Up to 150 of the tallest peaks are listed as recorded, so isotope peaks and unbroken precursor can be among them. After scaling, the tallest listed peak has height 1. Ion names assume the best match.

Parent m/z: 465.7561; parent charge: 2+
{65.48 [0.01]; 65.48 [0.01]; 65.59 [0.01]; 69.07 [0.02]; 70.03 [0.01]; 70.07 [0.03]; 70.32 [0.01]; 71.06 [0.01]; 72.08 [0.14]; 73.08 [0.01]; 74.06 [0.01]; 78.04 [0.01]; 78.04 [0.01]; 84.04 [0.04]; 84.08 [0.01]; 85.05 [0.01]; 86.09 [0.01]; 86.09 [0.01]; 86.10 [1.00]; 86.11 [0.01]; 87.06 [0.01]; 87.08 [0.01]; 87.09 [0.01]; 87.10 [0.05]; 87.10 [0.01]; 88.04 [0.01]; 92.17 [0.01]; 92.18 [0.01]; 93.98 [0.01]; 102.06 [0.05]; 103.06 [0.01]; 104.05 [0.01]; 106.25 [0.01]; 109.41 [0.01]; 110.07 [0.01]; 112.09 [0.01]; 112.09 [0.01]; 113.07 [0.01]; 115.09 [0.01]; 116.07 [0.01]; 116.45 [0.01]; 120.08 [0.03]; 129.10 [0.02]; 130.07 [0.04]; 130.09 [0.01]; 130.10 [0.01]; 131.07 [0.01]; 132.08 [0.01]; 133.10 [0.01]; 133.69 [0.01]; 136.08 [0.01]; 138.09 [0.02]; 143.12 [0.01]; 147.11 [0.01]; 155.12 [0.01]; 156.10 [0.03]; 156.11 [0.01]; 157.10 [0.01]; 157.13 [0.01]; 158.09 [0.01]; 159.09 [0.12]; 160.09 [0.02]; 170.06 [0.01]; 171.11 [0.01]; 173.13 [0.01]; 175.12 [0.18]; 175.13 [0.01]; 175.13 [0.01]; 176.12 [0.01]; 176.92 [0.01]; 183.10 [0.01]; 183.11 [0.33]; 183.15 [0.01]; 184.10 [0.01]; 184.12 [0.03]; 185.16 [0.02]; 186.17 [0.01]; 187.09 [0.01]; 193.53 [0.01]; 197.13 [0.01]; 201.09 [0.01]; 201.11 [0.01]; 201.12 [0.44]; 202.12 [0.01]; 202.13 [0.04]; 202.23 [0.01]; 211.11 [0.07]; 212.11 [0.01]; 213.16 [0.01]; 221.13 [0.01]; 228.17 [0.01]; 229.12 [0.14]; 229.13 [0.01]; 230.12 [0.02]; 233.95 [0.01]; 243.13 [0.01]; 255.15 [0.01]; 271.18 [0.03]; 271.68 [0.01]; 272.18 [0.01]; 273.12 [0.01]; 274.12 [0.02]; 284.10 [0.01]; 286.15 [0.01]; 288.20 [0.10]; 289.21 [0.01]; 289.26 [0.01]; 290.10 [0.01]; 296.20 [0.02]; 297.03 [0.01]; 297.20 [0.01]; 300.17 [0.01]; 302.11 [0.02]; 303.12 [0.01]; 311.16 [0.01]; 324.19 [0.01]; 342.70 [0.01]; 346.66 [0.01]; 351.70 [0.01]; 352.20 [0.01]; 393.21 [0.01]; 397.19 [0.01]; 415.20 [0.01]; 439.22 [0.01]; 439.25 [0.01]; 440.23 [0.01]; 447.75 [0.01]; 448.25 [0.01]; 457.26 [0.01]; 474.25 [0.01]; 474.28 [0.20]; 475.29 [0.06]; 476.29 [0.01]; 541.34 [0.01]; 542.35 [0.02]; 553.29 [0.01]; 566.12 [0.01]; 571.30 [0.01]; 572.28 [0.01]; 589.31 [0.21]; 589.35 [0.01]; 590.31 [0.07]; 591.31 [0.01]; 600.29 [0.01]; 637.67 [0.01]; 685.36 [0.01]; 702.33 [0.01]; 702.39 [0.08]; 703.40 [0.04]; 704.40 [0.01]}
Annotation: y1 +R at 175.12, y2 +L at 288.20, y3 +W at 474.28, y4 +D at 589.31, y5 +I at 702.39, y5 2+ at 351.70, b2 +EV at 229.12, y1-NH3 at 158.09, y2-NH3 at 271.18, y3-NH3 at 457.26, y4-H2O at 571.30, y4-NH3 at 572.28, y4-H2O 2+ at 286.15, y5-NH3 at 685.36, y5-H2O 2+ at 342.70, b2-H2O at 211.11, b3-H2O at 324.19, b4-H2O at 439.22, a1 at 102.06, a2 at 201.12, int(VI-CO) at 185.16, int(VI) at 213.16, int(WL-CO) at 272.18, int(DW-CO) at 274.12, int(WL) at 300.17, int(DW) at 302.11, int(IDW) at 415.20, Imm-V at 72.08, Imm-E-H2O at 84.04, Imm-L/I at 86.10, Imm-D at 88.04, Imm-R-NH3 at 112.09, Imm-W at 159.09, Imm-V iso1 at 73.08, Imm-E-H2O iso1 at 85.05, a1 iso1 at 103.06, Imm-W iso1 at 160.09, y1 iso1 at 176.12, int(VI-CO) iso1 at 186.17, a2 iso1 at 202.13, b2-H2O iso1 at 212.11, b2 iso1 at 230.12, y2 iso1 at 289.21, int(DW) iso1 at 303.12, y3 iso1 at 475.29, y3 iso2 at 476.29, y4 iso1 at 590.31, y4 iso2 at 591.31, y5 iso1 at 703.40, y5 iso2 at 704.40
Putative peptide: EVIDWLR (0.99)
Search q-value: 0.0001
Species: Aliivibrio salmonicida
Observed mass: 929.498 Da
Stretches of unproven order: E1-V2

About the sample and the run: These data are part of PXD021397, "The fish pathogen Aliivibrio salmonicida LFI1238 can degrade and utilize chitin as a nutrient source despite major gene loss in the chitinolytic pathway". Species of origin: Aliivibrio salmonicida LFI1238. Cultures in minimal medium with 1% beta-chitin harvested at mid-exponential phase; supernatant, pellet and chitin-bound fractions; BugBuster lysis, TCA precipitation, short SDS-gel cleanup, in-gel trypsin digestion, C18 ZipTip; label-free LC-MS/MS on Q Exactive. Sample details: strain: LFI1238; medium: minimal medium with 1% beta-chitin as sole carbon source; time: mid-exponential phase. Enzymatic digestion was performed using trypsin. Acquisition: HCD on Q Exactive.